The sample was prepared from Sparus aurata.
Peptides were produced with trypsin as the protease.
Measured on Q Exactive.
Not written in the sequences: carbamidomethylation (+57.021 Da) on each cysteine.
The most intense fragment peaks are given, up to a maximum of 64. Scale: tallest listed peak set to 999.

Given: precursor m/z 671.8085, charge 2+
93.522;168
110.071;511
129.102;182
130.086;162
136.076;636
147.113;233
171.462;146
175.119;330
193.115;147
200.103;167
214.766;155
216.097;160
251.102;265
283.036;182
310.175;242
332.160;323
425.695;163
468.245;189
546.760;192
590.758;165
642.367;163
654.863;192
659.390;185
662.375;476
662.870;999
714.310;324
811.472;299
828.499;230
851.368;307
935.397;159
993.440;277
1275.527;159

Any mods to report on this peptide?
Nope.

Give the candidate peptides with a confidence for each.
YSVAAHMDGTYK
Probability: 99%

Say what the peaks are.
y_1	147.11
y_2	310.18
y_4	468.25
y_6	714.31
y_7	851.37
y_9	993.44
y_10^2+	546.76
b_2	251.10
y_1-18	129.10
y_1-17	130.09
b_3-18	332.16
imm. H	110.07
imm. Y	136.08

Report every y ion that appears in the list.
y1, y2, y4, y6, y7, y9 and y10.

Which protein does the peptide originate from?
Transmembrane p24 trafficking protein 2 (TMED2, A0A671UNN2), residues 80 to 91.

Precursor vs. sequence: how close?
A theoretical m/z of 671.8084 puts the error at +0.1 ppm.

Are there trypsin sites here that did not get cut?
Missed sites: 0.